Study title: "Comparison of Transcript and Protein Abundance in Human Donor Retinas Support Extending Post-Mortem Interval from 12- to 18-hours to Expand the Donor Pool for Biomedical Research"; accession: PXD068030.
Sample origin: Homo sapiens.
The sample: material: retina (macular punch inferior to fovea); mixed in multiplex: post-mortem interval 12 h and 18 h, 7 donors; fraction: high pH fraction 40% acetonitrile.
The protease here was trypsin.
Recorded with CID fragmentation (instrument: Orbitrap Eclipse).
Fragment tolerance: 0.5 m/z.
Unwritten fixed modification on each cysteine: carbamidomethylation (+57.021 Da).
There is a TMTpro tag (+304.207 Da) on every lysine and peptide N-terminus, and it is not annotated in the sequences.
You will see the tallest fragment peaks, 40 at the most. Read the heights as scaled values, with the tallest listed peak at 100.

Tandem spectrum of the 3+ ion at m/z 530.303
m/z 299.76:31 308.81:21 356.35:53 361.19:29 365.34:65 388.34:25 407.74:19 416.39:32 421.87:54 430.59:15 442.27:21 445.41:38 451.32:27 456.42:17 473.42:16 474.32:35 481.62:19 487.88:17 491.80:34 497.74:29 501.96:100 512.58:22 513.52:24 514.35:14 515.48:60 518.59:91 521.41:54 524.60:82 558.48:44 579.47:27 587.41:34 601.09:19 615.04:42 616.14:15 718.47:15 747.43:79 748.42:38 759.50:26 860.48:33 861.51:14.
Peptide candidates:
1. HSSLLCLLWR (0.99)
PTMs: only the fixed ones | Calculated mass: 1587.8880 Da | Matched intensity: 48% | Protein: Retinol dehydrogenase 12 (RDH12, Q96NR8) | Residues: 240-249 | Taxon: Homo sapiens | Residues whose order the peaks leave open: W9-R10
Fragment matches:
m/z 299.76:31(unassigned) 308.81:21(b3^2) 356.35:53(unassigned) 361.19:29(y2) 365.34:65(b4^2) 388.34:25(unassigned) 407.74:19(unassigned) 416.39:32(unassigned) 421.87:54(b5^2) 430.59:15(unassigned) 442.27:21(b1) 445.41:38(unassigned) 451.32:27(unassigned) 456.42:17(unassigned) 473.42:16(unassigned) 474.32:35(y3) 481.62:19(unassigned) 487.88:17(unassigned) 491.80:34(unassigned) 497.74:29(unassigned) 501.96:100(b6^2) 512.58:22(unassigned) 513.52:24(unassigned) 514.35:14(unassigned) 515.48:60(unassigned) 518.59:91(unassigned) 521.41:54(unassigned) 524.60:82(precursor-H2O^3) 558.48:44(b7^2) 579.47:27(unassigned) 587.41:34(y4) 601.09:19(unassigned) 615.04:42(b8^2) 616.14:15(unassigned) 718.47:15(unassigned) 747.43:79(y5) 748.42:38(y5 13C) 759.50:26(unassigned) 860.48:33(y6) 861.51:14(y6 13C).